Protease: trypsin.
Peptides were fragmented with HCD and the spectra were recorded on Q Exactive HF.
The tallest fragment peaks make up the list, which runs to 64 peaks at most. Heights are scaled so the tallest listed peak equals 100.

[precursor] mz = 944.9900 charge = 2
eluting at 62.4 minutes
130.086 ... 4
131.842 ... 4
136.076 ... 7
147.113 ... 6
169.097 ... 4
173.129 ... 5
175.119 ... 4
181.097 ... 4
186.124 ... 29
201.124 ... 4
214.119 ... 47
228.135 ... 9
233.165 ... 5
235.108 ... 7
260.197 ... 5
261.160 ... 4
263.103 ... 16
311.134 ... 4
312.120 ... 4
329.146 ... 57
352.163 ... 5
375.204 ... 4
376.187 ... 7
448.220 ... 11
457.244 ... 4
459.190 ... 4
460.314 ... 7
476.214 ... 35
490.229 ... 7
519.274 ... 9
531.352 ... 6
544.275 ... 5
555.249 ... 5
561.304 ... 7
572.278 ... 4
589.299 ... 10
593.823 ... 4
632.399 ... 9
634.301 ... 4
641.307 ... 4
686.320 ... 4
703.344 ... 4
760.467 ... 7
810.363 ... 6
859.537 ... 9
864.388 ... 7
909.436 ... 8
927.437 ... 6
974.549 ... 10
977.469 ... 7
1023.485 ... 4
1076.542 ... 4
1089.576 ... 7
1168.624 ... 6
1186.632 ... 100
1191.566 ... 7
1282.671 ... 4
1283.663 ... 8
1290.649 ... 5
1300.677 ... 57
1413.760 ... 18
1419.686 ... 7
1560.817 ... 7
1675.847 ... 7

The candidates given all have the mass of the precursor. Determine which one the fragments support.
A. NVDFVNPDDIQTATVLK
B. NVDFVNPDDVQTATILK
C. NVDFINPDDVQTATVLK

Choose C, NVDFINPDDVQTATVLK.

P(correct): 99%
Labelled peaks: y1-NH3 130.086 | y1 147.113 | internal TV-CO 173.129 | a2 186.124 | internal TV 201.124 | b2 214.119 | internal IN 228.135 | internal FI-CO 233.165 | internal DF-CO 235.108 | y2 260.197 | internal FI 261.160 | internal DF 263.103 | b3-H2O 311.134 | b3-NH3 312.120 | b3 329.146 | internal FIN 375.204 | internal DFI 376.187 | a4 448.220 | b4-NH3 459.190 | y4 460.314 | b4 476.214 | internal DFIN 490.229 | y5 531.352 | a5 561.304 | b5-NH3 572.278 | b5 589.299 | y11²⁺ 593.823 | y6 632.399 | b6-NH3 686.320 | b6 703.344 | y7 760.467 | y9 974.549 | y10 1089.576 | y11-H2O 1168.624 | y11 1186.632 | y12-H2O 1282.671 | y12-NH3 1283.663 | y12 1300.677 | y13 1413.760 | y14 1560.817 | y15 1675.847